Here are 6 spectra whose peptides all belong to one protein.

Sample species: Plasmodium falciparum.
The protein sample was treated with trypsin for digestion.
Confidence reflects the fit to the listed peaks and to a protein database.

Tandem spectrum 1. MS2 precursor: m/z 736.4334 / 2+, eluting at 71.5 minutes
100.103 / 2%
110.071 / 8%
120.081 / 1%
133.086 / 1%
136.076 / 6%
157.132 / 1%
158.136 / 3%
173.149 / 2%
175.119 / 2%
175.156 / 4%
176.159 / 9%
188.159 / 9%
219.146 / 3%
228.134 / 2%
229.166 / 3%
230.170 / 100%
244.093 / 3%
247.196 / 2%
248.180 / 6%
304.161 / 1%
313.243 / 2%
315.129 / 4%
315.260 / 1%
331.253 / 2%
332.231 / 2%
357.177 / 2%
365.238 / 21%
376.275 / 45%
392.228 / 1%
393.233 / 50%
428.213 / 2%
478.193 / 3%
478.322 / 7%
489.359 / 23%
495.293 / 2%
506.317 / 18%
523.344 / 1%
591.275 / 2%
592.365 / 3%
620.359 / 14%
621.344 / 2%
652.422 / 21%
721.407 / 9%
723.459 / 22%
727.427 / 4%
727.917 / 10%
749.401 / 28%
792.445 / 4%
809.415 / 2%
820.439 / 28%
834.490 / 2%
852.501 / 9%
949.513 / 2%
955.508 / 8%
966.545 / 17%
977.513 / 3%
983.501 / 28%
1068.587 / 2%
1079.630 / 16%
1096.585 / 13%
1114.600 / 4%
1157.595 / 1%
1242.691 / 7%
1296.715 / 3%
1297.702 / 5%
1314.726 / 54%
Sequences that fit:
* (+229.16)-YINEAYIK(+229.16) (confidence 99%)
Peak assignments: 136.076: Imm-Y; 228.134: int IN; 230.170: tag ion; 244.093: int NE; 315.129: int NEA; 357.177: int INE; 365.238: a1; 376.275: y1; 393.233: b1; 428.213: int INEA; 478.193: int NEAY; 478.322: a2; 489.359: y2; 506.317: b2; 592.365: a3; 620.359: b3; 652.422: y3; 721.407: a4; 723.459: y4; 727.427: p-H2O^2; 727.917: p-NH3^2; 749.401: b4; 792.445: a5; 820.439: b5; 834.490: y5-H2O; 852.501: y5; 949.513: y6-NH3; 955.508: a6; 966.545: y6; 983.501: b6; 1068.587: a7; 1079.630: y7; 1096.585: b7

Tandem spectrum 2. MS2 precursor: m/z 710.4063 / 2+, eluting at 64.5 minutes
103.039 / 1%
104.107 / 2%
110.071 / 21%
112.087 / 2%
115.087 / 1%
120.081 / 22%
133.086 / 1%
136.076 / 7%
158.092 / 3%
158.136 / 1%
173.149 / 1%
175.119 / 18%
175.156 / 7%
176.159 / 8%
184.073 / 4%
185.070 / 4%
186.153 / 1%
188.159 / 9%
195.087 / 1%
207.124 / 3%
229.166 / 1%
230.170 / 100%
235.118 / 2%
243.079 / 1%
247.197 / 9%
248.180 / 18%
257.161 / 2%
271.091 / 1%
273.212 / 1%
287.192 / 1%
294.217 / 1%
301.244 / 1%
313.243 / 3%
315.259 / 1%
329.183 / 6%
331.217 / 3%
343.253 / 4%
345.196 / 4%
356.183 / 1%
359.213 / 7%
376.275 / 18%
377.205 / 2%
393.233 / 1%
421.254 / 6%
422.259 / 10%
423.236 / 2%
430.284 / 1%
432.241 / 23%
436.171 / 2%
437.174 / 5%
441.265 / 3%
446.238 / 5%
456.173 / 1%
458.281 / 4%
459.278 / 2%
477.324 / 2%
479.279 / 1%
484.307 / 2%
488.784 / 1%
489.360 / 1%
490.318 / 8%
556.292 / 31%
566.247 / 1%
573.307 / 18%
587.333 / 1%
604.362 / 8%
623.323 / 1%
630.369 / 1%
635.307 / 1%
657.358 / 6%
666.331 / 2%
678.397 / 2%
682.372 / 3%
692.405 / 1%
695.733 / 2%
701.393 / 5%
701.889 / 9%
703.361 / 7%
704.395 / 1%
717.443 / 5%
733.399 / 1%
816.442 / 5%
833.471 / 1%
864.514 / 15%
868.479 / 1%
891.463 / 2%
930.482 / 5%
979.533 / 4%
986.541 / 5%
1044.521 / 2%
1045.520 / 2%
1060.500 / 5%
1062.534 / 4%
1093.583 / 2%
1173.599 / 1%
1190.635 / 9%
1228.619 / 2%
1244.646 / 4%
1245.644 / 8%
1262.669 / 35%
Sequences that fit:
* (+229.16)-PNDFLNNK(+229.16) (confidence 99%)
Peak assignments: 120.081: Imm-F; 230.170: tag ion; 376.275: y1; 441.265: b2; 490.318: y2; 556.292: b3; 587.333: y3-NH3; 604.362: y3; 701.393: p-H2O^2; 701.889: p-NH3^2; 703.361: b4; 717.443: y4; 816.442: b5; 864.514: y5; 930.482: b6; 979.533: y6; 1044.521: b7; 1045.520: b7+i; 1093.583: y7

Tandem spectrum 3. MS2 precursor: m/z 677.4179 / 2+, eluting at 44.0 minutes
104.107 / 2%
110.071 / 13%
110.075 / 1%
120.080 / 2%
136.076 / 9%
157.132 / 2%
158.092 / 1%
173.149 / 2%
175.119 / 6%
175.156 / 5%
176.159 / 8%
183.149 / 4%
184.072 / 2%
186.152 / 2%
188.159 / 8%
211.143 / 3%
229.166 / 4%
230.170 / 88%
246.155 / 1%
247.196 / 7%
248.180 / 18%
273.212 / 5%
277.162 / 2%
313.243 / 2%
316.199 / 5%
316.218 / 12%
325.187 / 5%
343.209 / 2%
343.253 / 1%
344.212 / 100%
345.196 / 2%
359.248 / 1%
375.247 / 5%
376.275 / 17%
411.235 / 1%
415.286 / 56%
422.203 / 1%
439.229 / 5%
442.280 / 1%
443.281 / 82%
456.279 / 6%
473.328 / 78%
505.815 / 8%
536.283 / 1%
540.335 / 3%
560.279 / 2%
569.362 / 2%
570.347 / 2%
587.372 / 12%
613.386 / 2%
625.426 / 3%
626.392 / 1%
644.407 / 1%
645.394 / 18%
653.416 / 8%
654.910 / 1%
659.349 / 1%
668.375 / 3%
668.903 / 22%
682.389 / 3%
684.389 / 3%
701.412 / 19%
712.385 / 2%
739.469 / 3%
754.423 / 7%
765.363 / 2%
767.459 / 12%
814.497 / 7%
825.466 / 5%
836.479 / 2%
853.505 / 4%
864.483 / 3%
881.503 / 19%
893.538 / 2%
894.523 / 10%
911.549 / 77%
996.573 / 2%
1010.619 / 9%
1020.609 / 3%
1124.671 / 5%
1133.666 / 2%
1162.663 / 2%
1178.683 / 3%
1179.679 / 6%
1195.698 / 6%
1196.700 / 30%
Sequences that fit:
* (+229.16)-NVPLNNPK(+229.16) (confidence 99%)
Peak assignments: 183.149: int PL-CO; 211.143: int PL; 230.170: tag ion; 316.218: a1; 325.187: int PLN; 344.212: b1; 359.248: y1-NH3; 376.275: y1; 415.286: a2; 439.229: int PLNN; 443.281: b2; 456.279: y6^2; 473.328: y2; 505.815: y7^2; 536.283: int PLNNP; 540.335: b3; 569.362: y3-H2O; 570.347: y3-NH3; 587.372: y3; 625.426: a4; 653.416: b4; 668.903: p-NH3^2; 684.389: y4-NH3; 701.412: y4; 739.469: a5; 767.459: b5; 814.497: y5; 853.505: a6; 864.483: b6-NH3; 881.503: b6; 894.523: y6-NH3; 911.549: y6; 1010.619: y7

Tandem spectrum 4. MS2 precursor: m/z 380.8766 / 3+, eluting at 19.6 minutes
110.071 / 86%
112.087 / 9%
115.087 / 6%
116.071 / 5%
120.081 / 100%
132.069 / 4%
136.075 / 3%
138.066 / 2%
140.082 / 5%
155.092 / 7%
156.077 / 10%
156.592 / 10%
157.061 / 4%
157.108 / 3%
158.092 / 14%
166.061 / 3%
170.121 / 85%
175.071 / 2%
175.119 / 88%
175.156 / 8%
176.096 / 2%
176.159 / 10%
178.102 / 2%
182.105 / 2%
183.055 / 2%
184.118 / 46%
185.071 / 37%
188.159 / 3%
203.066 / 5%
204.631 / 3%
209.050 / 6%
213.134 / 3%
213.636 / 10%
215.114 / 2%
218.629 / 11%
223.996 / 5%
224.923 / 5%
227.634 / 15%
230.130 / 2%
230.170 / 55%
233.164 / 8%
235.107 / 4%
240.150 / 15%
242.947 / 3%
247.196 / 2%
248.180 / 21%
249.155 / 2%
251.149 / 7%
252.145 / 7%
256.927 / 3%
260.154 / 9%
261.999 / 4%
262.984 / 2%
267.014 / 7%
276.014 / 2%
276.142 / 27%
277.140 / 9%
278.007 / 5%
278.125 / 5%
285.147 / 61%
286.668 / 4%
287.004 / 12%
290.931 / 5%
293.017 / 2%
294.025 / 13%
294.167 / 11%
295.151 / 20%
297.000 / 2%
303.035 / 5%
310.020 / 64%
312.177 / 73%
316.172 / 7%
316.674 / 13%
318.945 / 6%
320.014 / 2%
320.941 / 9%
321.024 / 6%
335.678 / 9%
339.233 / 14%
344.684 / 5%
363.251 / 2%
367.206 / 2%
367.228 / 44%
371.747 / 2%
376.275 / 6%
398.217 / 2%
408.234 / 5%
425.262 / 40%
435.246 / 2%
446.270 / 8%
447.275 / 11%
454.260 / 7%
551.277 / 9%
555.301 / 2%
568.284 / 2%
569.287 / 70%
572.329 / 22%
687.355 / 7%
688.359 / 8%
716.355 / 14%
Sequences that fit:
* (+229.16)-HSDFIHR (confidence 98%)
Peak assignments: 110.071: Imm-H; 112.087: Imm-R-NH3; 120.081: Imm-F; 156.592: y2^2; 157.108: y1-H2O; 158.092: y1-NH3; 175.071: int SD-CO; 175.119: y1; 184.118: b1^2; 203.066: int SD; 213.134: y3^2; 218.629: b2-H2O^2; 227.634: b2^2; 230.170: tag ion; 251.149: int IH; 276.142: b3-H2O^2; 285.147: b3^2; 286.668: y4^2; 294.167: y2-H2O; 295.151: y2-NH3; 312.177: y2; 339.233: a1; 367.228: b1; 398.217: int FIH; 408.234: y3-NH3; 425.262: y3; 454.260: b2; 551.277: b3-H2O; 555.301: y4-NH3; 569.287: b3; 572.329: y4; 687.355: y5; 688.359: a4; 716.355: b4

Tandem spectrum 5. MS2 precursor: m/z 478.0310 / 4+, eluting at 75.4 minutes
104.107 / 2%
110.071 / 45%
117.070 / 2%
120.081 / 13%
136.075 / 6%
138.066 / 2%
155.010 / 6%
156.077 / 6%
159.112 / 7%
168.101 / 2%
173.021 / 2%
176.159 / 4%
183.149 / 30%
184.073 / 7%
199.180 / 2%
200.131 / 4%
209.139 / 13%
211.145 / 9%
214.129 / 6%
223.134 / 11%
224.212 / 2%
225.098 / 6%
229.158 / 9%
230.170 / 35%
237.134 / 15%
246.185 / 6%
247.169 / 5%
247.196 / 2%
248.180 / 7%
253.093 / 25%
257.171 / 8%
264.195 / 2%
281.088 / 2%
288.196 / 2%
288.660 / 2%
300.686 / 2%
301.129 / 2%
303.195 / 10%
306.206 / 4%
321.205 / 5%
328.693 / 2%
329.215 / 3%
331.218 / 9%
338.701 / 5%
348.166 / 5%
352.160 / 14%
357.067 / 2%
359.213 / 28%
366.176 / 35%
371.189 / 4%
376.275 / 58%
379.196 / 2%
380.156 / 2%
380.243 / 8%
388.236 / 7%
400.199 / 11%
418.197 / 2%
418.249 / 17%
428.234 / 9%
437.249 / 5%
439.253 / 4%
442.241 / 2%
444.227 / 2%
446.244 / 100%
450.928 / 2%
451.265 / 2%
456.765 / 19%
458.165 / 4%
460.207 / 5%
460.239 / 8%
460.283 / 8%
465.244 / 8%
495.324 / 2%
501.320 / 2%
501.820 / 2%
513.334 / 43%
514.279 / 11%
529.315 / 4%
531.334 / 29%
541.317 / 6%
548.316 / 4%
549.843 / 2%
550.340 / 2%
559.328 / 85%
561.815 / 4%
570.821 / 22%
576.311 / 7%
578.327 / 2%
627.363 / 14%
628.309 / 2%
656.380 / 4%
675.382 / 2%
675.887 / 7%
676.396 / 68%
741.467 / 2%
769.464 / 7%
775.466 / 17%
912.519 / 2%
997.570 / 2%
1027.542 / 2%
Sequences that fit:
* (+229.16)-Q(+0.98)SLPIIDHVYHK(+229.16) (confidence 99%)
Peak assignments: 110.071: Imm-H; 136.075: Imm-Y; 183.149: int LP-CO; 209.139: int HV-CO; 211.145: int LP; 225.098: int DH-CO; 230.170: tag ion; 237.134: int HV; 253.093: int DH; 257.171: y2^2; 301.129: int YH; 331.218: a1; 338.701: y3^2; 352.160: int DHV; 359.213: b1; 366.176: int IDH; 376.275: y1; 388.236: y4^2; 400.199: int HVY; 418.249: a2; 428.234: b2-H2O; 439.253: int PIID; 446.244: b2; 450.928: y9^3; 451.265: y9^3+i; 456.765: y5^2; 465.244: int IDHV; 495.324: y2-H2O; 513.334: y2; 514.279: y6^2; 531.334: a3; 541.317: b3-H2O; 559.328: b3; 561.815: y7-H2O^2; 570.821: y7^2; 576.311: int PIIDH; 627.363: y8^2; 656.380: b4; 675.382: int PIIDHV; 675.887: y9^2; 676.396: y3; 741.467: a5; 769.464: b5; 775.466: y4; 912.519: y5; 997.570: b7; 1027.542: y6

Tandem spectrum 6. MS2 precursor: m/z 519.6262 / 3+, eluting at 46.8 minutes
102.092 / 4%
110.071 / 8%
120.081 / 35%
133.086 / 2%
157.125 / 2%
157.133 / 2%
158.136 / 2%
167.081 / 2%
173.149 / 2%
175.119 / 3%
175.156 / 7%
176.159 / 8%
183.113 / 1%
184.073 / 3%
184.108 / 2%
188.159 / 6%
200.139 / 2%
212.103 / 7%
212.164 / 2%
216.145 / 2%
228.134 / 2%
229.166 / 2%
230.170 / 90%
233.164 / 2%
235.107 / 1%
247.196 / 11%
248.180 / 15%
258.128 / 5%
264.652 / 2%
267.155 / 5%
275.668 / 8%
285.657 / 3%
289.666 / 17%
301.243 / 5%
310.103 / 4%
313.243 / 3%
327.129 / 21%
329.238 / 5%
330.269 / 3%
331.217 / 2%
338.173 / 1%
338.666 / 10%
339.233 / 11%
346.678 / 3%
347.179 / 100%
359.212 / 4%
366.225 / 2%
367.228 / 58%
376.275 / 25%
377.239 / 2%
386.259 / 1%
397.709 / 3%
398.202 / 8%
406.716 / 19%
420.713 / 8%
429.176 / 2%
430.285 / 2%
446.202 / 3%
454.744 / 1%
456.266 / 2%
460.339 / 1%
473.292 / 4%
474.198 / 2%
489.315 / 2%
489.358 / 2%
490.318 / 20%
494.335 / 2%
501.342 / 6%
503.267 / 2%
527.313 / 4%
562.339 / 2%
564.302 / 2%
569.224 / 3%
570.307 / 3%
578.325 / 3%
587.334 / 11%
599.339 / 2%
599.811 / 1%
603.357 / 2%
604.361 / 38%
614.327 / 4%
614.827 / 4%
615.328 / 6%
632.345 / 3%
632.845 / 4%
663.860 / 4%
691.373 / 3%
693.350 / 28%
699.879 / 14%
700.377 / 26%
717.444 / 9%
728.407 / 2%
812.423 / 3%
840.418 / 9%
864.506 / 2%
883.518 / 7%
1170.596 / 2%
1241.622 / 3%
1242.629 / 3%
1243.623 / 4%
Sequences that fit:
* (+229.16)-HPNDFLNNK(+229.16) (confidence 99%)
Peak assignments: 110.071: Imm-H; 120.081: Imm-F; 184.108: int PN-CO; 200.139: int LN-CO; 212.103: int PN; 228.134: int LN; 230.170: tag ion; 289.666: b3^2; 327.129: int PND; 338.173: b4-H2O^2; 338.666: b4-NH3^2; 339.233: a1; 347.179: b4^2; 367.228: b1; 376.275: y1; 420.713: b5^2; 473.292: y2-NH3; 474.198: int PNDF; 490.318: y2; 578.325: b3; 587.334: y3-NH3; 604.361: y3; 693.350: b4; 717.444: y4; 812.423: a5; 840.418: b5; 864.506: y5

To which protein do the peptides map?
High molecular weight rhoptry protein 2 (RhopH2, Q8I060).

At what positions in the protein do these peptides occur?
QSLPIIDHVYHK (771-782), HSDFIHR (1152-1158), HPNDFLNNK (1160-1168), PNDFLNNK (1161-1168), NVPLNNPK (1181-1188), YINEAYIK (1259-1266).

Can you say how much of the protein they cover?
Residues covered: 44; residues in the protein: 1378; coverage: 3%.